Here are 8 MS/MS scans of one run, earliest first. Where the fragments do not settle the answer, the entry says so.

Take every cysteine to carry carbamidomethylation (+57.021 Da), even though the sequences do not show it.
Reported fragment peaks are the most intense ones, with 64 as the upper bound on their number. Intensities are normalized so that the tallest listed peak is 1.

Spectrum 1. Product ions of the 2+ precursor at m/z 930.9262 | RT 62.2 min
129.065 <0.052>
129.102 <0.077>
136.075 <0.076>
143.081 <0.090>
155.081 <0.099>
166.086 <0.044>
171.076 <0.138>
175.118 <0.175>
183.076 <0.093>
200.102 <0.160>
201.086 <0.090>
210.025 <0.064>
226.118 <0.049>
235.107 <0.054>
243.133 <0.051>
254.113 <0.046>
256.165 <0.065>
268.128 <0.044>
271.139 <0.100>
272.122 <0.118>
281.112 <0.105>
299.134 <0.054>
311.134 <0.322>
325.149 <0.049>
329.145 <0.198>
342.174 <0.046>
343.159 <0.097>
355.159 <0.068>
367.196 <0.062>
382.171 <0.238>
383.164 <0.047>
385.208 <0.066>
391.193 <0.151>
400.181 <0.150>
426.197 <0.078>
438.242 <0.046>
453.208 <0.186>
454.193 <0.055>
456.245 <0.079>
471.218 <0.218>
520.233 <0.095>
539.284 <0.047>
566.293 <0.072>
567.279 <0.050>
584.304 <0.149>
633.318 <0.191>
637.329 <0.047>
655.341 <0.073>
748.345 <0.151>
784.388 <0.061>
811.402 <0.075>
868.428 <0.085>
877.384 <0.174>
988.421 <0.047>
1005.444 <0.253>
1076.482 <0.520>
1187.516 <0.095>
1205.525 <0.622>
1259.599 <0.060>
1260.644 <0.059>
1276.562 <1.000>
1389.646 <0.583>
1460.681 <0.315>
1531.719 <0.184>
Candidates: {"EAQAALAEAQEDLESER at M+1": "high"}
Interpreted peaks: y11 at 1276.562; y10 at 1205.525; y12 at 1389.646; y9 at 1076.482; b3-18 at 311.134; y13 at 1460.681; y8 at 1005.444; b4-18 at 382.171; b5 at 471.218; b3 at 329.145; y5 at 633.318; b5-18 at 453.208; y14 at 1531.719; y1 at 175.118; y7 at 877.384; int. AQ at 200.102; y3 at 391.193; y6 at 748.345; b4 at 400.181; b6 at 584.304; int. AEA at 272.122; int. AQA at 271.139; y10-18 at 1187.516; y4 at 520.233; b2-18 at 183.076; b2 at 201.086; int. AA at 143.081; b7 at 655.341; b6-18 at 566.293; int. ALAE at 385.208; int. AAL at 256.165; b8 at 784.388; b5-17 at 454.193; int. LE at 243.133; b6-17 at 567.279; y8-17 at 988.421; b7-18 at 637.329; int. AQAA at 342.174; int. AEA-18 at 254.113

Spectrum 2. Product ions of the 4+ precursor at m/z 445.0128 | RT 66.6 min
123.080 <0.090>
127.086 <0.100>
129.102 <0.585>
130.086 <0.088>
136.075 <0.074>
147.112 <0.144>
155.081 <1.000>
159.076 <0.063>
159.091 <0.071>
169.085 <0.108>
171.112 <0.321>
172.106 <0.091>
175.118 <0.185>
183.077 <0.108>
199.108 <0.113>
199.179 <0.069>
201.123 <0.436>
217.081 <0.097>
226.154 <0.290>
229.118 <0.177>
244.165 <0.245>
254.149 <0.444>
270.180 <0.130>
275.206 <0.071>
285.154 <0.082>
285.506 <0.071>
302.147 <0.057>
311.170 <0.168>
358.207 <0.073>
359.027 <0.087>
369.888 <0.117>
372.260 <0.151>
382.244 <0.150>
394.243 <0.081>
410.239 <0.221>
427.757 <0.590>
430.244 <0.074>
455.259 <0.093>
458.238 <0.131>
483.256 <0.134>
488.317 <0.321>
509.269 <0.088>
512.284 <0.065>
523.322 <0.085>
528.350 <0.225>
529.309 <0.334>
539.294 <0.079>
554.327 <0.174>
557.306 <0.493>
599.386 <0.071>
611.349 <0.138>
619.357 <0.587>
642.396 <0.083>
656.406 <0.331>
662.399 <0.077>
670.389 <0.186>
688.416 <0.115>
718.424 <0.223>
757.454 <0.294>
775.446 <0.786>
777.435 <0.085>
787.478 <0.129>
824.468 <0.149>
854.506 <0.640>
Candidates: {"FPGVGVLPGVPTGAGVKPK": "very high"}
Interpreted peaks: y9 at 854.506; y9^2 at 427.757; y1-18 at 129.102; b6 at 557.306; int. PGV at 254.149; a6 at 529.309; y7 at 656.406; y8 at 757.454; y2-18 at 226.154; y2 at 244.165; y5 at 528.350; int. PGVGV at 410.239; b7 at 670.389; y12^2 at 554.327; int. PGVG at 311.170; y3 at 372.260; int. GVKP at 382.244; b9 at 824.468; y1 at 147.112; int. PTGAGV at 483.256; b5 at 458.238; int. GVL at 270.180; y12^3 at 369.888; int. PGVPTG at 509.269; y1-17 at 130.086; int. PGVGVL at 523.322; a7 at 642.396; int. GAGV at 285.154; b6-18 at 539.294; a5 at 430.244; y9^3 at 285.506; y6 at 599.386; b3 at 302.147

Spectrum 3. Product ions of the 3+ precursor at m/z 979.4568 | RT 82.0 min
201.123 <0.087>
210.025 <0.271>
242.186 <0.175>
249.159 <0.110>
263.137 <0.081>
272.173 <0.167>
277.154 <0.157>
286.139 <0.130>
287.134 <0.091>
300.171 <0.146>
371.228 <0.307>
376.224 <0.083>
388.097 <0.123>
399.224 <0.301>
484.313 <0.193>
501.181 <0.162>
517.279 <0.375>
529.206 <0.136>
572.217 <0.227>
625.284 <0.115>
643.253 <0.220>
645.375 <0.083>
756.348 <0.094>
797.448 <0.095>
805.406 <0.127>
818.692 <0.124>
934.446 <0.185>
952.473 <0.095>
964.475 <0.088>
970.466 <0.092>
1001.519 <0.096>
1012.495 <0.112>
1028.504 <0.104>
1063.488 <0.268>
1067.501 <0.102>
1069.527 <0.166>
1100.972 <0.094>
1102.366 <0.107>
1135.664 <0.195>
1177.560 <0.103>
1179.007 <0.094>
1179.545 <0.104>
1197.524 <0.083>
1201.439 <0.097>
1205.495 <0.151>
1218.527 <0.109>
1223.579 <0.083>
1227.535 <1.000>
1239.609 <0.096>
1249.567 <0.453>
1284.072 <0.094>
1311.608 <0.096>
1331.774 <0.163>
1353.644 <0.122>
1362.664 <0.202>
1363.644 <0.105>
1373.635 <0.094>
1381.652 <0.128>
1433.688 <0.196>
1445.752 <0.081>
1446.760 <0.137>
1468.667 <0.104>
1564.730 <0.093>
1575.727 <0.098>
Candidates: {"LKELPGVCNETMMALWEECKPCLK": "high"}
Interpreted peaks: y9 at 1249.567; y4 at 517.279; b3 at 371.228; y8 at 1063.488; y11 at 1433.688; b4 at 484.313; y7 at 934.446; b2 at 242.186; y6 at 805.406; y9^2 at 625.284; y20-17^2 at 1218.527; y12 at 1564.730; y5 at 645.375

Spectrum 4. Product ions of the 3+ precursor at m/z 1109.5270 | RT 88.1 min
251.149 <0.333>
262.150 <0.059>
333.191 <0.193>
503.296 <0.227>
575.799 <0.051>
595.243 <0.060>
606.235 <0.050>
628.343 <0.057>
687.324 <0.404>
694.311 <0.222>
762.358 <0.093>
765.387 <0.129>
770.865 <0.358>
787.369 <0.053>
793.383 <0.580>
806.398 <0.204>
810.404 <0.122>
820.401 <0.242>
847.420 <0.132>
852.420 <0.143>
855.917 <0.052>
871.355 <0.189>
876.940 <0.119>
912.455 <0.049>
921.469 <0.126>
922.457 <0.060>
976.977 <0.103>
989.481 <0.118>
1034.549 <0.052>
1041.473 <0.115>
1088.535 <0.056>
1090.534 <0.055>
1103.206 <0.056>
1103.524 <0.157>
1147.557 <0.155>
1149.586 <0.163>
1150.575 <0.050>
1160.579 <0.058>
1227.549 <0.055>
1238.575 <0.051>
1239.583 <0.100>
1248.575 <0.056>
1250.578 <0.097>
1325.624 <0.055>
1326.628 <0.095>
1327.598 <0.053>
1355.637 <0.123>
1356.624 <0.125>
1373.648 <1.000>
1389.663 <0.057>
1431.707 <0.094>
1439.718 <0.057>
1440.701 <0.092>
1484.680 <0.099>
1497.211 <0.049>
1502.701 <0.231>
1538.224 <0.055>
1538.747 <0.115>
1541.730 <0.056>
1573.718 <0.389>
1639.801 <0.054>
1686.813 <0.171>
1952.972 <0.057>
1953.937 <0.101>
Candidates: {"HLNDDVVKIDFEDVIAEPEGTHSFDGIWK at M+1": "high"}
Interpreted peaks: y12 at 1373.648; b7 at 793.383; y12^2 at 687.324; y14 at 1573.718; b13^2 at 770.865; b2 at 251.149; b14^2 at 820.401; y13 at 1502.701; y4 at 503.296; b6 at 694.311; y2 at 333.191; y15 at 1686.813; b10 at 1149.586; parent-17^3 at 1103.524; y10 at 1147.557; y7 at 852.420; y6 at 765.387; b8 at 921.469; y12-17 at 1356.624; y12-18 at 1355.637; b15^2 at 876.940; y8 at 989.481; b17^2 at 976.977; y13-18 at 1484.680; b13-17^2 at 762.358; b5 at 595.243; b17 at 1952.972; parent-18^3 at 1103.206; y27^2 at 1538.224; y9 at 1090.534; b14 at 1639.801; y14^2 at 787.369; b9 at 1034.549; b16^2 at 912.455; b27^2 at 1497.211

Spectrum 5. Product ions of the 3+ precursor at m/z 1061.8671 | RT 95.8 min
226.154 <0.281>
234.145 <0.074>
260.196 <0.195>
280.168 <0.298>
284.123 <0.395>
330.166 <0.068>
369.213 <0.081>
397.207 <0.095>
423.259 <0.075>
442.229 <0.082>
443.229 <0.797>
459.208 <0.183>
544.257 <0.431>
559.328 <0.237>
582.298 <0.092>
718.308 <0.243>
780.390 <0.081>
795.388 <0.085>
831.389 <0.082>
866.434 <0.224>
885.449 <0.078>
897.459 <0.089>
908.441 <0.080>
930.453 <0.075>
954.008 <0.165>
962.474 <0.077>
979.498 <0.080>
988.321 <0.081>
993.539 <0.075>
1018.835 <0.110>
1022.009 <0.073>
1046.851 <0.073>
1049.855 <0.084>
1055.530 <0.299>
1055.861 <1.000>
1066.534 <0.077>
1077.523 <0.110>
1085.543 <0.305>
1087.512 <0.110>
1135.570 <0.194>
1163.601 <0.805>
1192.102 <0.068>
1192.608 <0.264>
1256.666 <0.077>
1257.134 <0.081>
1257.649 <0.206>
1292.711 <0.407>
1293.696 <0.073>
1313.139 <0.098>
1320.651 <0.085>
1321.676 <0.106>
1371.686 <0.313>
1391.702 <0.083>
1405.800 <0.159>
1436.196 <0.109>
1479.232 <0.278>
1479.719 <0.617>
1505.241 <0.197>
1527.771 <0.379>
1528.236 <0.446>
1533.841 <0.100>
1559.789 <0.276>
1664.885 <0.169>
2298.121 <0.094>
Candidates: {"KPSETQELVQQVLSLATQDSDNPDLRDR at M+1": "low", "KPSETQ(deam)ELVQQVLSLATQDSDNPDLRDR": "very low", "KPSETQELVQ(deam)QVLSLATQDSDNPDLRDR": "very low"}
Interpreted peaks (top candidate): parent-17^3 at 1055.861; y7^2 at 443.229; y9^2 at 544.257; y27^2 at 1527.771; parent-18^3 at 1055.530; y4^2 at 280.168; b2 at 226.154; y26^2 at 1479.232; y21^2 13C at 1192.608; y4 at 559.328; y20^2 at 1135.570; y27^3 at 1018.835; y9 at 1087.512; y19-17^2 at 1077.523; b21 at 2298.121; y23^2 at 1320.651; b4 at 442.229; y16^2 at 908.441; y7 at 885.449; y18^2 at 1022.009; y21^2 at 1192.102

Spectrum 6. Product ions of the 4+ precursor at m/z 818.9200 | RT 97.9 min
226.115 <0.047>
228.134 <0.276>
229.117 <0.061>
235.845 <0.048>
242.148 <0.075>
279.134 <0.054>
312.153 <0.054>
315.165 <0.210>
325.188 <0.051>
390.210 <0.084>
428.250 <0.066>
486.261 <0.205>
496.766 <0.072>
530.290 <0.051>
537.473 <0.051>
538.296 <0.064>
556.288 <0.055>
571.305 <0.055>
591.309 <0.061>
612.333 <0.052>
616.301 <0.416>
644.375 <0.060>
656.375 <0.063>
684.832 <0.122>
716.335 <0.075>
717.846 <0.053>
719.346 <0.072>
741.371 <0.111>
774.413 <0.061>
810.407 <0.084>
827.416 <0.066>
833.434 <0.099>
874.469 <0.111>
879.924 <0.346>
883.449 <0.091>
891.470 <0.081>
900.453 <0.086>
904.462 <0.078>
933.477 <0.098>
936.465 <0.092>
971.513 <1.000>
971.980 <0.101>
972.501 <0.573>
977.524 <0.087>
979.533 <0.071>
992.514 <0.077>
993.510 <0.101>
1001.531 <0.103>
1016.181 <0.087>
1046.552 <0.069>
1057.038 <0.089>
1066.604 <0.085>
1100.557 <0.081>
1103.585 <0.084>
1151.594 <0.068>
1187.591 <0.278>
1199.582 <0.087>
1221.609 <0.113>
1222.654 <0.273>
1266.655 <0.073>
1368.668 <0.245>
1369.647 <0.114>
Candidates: {"NLPYKGGN(deam)TLTGLALNYIFENSFKPEAGSR": "low", "NLPYKGGNTLTGLALNYIFENSFKPEAGSR at M+1": "very low"}
Interpreted peaks (top candidate): y6 at 616.301; y15^2 at 879.924; b2 at 228.134; y12 at 1368.668; y12^2 at 684.832; y13^2 at 741.371; y17^2 at 971.980; y16^2 at 936.465; y19^2 at 1057.038; y4 at 390.210; y8 at 891.470; int. GLA at 242.148; b8-18 at 827.416; b3 at 325.188

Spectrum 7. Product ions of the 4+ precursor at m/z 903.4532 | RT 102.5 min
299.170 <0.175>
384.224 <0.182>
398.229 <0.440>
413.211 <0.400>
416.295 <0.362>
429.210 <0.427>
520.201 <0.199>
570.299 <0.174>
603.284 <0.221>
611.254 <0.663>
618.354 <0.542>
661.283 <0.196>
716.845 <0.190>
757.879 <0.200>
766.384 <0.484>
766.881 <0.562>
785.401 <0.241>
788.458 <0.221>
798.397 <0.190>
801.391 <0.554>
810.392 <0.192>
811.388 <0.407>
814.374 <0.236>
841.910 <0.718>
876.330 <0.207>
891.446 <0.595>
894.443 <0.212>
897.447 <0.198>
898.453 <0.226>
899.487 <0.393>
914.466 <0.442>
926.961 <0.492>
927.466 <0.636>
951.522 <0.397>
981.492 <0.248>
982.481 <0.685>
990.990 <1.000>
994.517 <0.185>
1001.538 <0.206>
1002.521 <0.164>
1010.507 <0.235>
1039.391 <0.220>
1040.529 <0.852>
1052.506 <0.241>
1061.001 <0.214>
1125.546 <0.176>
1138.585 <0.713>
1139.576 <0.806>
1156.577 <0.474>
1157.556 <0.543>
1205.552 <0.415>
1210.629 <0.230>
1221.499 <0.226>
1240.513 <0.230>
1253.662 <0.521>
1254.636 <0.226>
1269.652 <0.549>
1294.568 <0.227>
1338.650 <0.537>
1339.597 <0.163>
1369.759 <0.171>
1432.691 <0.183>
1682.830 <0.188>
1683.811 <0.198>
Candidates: {"GQN(deam)QTQRPFFLNVVQAVSQEGACVYAVSDLRK": "very low", "GQ(deam)NQTQRPFFLNVVQAVSQEGACVYAVSDLRK": "very low", "GQNQTQ(deam)RPFFLNVVQAVSQEGACVYAVSDLRK": "very low", "GQNQ(deam)TQRPFFLNVVQAVSQEGACVYAVSDLRK": "very low"}
Interpreted peaks (top candidate): y18^2 at 990.990; y19^2 at 1040.529; y15^2 at 841.910; y21-17^2 at 1138.585; y18-17^2 at 982.481; y17^2 13C at 927.466; y16^2 at 891.446; b13^2 13C at 766.881; y5 at 618.354; y17^2 at 926.961; b13^2 at 766.384; b21-18^2 at 1156.577; b10 at 1205.552; y8 at 951.522; y3 at 416.295; b7 at 814.374; y10 at 1210.629; b10^2 at 603.284; y7 at 788.458; b13-17^2 at 757.879; y14^2 at 798.397; b12^2 at 716.845; y15 at 1682.830; b12 at 1432.691; int. VQA at 299.170

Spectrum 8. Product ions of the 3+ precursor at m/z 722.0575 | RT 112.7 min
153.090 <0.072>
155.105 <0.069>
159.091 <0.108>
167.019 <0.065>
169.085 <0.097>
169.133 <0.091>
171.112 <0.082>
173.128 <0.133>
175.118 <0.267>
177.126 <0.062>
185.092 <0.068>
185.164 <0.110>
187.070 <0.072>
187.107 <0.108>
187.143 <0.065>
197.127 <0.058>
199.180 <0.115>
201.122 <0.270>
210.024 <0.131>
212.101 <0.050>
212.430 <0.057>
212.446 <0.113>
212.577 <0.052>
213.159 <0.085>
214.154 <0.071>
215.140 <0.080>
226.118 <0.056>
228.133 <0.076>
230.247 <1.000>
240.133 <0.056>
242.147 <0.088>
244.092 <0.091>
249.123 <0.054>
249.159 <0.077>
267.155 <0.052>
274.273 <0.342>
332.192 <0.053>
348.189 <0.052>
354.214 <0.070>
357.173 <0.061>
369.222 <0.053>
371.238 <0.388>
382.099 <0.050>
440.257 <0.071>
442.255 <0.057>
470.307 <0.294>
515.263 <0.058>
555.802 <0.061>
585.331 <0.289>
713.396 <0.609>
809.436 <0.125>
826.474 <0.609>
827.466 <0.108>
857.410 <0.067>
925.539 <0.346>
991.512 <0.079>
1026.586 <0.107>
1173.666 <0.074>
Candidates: {"VSN(deam)QTLSLFFTVLQDVPVR": "low", "VSNQ(deam)TLSLFFTVLQDVPVR": "low"}
Interpreted peaks (top candidate): y6 at 713.396; y7 at 826.474; y3 at 371.238; y8 at 925.539; y4 at 470.307; y5 at 585.331; int. LS at 201.122; y1 at 175.118; int. LS-28 at 173.128; y7-17 at 809.436; int. VL-28 at 185.164; b2 at 187.107; y9 at 1026.586; int. N(deam)Q at 244.092; int. VP-28 at 169.133; int. LQ at 242.147; int. VL at 213.159; int. TL at 215.140; b9 at 991.512; y10 at 1173.666; int. LQ-28 at 214.154; y3-17 at 354.214; int. TL-28 at 187.143; int. LQD at 357.173; int. VP at 197.127; int. FT at 249.123; y6-18^2 at 348.189

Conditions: The analysed material came from Homo sapiens. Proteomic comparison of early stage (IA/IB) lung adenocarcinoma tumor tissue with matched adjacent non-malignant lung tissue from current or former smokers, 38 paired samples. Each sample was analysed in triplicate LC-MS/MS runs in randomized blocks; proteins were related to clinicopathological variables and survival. Frozen tissue, N-glycan release, ethanol protein precipitation; urea denaturation, DTT/IAA, Lys-C/trypsin digestion, C18 desalting; nanoAcquity UHPLC with Q Exactive Plus, data-dependent acquisition (top 15), label-free, technical triplicates. Experimental condition: material: lung tissue; clinical group: lung adenocarcinoma tumor; method: nanoLC-MS/MS, Q Exactive Plus, data-dependent, label-free. The digestion used trypsin. Ion dissociation was performed by HCD.